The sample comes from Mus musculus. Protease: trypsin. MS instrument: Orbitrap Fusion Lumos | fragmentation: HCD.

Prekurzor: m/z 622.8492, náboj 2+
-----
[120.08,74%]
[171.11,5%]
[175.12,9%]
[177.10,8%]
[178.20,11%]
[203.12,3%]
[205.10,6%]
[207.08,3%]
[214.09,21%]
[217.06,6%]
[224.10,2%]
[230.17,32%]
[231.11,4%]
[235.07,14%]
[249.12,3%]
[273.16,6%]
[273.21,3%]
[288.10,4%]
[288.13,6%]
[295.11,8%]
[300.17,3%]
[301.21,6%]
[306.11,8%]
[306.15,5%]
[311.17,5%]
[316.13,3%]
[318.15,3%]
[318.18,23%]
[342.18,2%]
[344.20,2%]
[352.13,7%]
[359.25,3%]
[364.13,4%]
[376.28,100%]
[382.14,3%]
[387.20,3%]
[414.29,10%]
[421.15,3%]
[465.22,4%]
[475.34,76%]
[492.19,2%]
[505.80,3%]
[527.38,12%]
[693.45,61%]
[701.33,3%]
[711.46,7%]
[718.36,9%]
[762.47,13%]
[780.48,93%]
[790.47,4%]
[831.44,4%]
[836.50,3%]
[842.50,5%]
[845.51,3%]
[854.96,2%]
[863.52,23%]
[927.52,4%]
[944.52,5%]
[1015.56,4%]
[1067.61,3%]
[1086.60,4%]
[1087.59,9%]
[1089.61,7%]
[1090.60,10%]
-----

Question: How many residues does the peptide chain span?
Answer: Number of residues: 9.

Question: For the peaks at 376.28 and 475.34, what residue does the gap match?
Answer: A gap of 99.06 fits valine (V), residue mass 99.07.

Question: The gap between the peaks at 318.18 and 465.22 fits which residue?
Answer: The two peaks differ by 147.04; this matches methionine (M) with oxidation, residue mass 147.04.

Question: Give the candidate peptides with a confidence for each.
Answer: LGFM(ox)SAFVK(tmt)
Chance of being right: 0.99

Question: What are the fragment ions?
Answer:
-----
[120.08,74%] imm F
[171.11,5%] b2
[175.12,9%] ?
[177.10,8%] int GF-CO
[178.20,11%] ?
[203.12,3%] ?
[205.10,6%] int GF
[207.08,3%] int M(ox)S-CO
[214.09,21%] ?
[217.06,6%] int M(ox)S-H2O
[224.10,2%] ?
[230.17,32%] intact tag
[231.11,4%] ?
[235.07,14%] int M(ox)S
[249.12,3%] ?
[273.16,6%] ?
[273.21,3%] ?
[288.10,4%] int M(ox)SA-H2O
[288.13,6%] int SAF-H2O
[295.11,8%] int FM(ox)
[300.17,3%] b3-H2O
[301.21,6%] ?
[306.11,8%] int M(ox)SA
[306.15,5%] int SAF
[311.17,5%] ?
[316.13,3%] ?
[318.15,3%] ?
[318.18,23%] b3
[342.18,2%] ?
[344.20,2%] ?
[352.13,7%] int GFM(ox)
[359.25,3%] y1-NH3
[364.13,4%] int FM(ox)S-H2O
[376.28,100%] y1
[382.14,3%] int FM(ox)S
[387.20,3%] ?
[414.29,10%] ?
[421.15,3%] ?
[465.22,4%] b4
[475.34,76%] y2
[492.19,2%] ?
[505.80,3%] ?
[527.38,12%] ?
[693.45,61%] y4
[701.33,3%] ?
[711.46,7%] ?
[718.36,9%] ?
[762.47,13%] y5-H2O
[780.48,93%] y5
[790.47,4%] ?
[831.44,4%] ?
[836.50,3%] ?
[842.50,5%] ?
[845.51,3%] ?
[854.96,2%] ?
[863.52,23%] y6-CH4SO
[927.52,4%] y6
[944.52,5%] ?
[1015.56,4%] ?
[1067.61,3%] y8-CH4SO
[1086.60,4%] ?
[1087.59,9%] ?
[1089.61,7%] ?
[1090.60,10%] ?
-----

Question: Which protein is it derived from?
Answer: Dihydrolipoyllysine-residue succinyltransferase component of 2-oxoglutarate dehydrogenase complex, mitochondrial (Dlst, Q9D2G2), residues 279 to 287.

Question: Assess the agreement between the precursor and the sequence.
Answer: Using the theoretical m/z of 622.8492, one obtains an error of +0.1 ppm.

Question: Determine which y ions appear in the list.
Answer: y1, y2, y4, y5 and y6.